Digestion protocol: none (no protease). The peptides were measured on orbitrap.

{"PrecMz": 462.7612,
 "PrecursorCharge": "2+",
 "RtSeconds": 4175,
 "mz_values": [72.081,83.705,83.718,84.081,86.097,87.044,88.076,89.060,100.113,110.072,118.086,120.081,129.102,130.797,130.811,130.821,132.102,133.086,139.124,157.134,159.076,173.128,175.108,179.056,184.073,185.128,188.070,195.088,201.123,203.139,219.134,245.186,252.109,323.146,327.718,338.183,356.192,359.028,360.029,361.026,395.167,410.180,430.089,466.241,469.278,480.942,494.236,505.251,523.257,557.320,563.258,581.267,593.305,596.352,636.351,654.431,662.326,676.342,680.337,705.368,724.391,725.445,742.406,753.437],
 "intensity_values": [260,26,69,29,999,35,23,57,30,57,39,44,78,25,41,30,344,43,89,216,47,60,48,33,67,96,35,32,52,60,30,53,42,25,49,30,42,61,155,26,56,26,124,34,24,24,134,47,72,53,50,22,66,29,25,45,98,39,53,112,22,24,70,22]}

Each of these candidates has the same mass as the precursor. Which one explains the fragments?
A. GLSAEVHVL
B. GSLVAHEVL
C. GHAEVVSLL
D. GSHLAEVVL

Candidate C, GHAEVVSLL. Looking at matched b and y ions, we get 2 for A, 1 for B, 7 for C and 2 for D.

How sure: 0.95
Peak annotations: immonium L/I 86.10 | y1 132.10 | immonium V 72.08 | b5 494.24 | b7-18 662.33 | b6 593.31 | SL-28 internal 173.13 | immonium H 110.07 | b4 395.17 | y2 245.19 | b7 680.34 | SL internal 201.12 | a5 466.24 | b2 195.09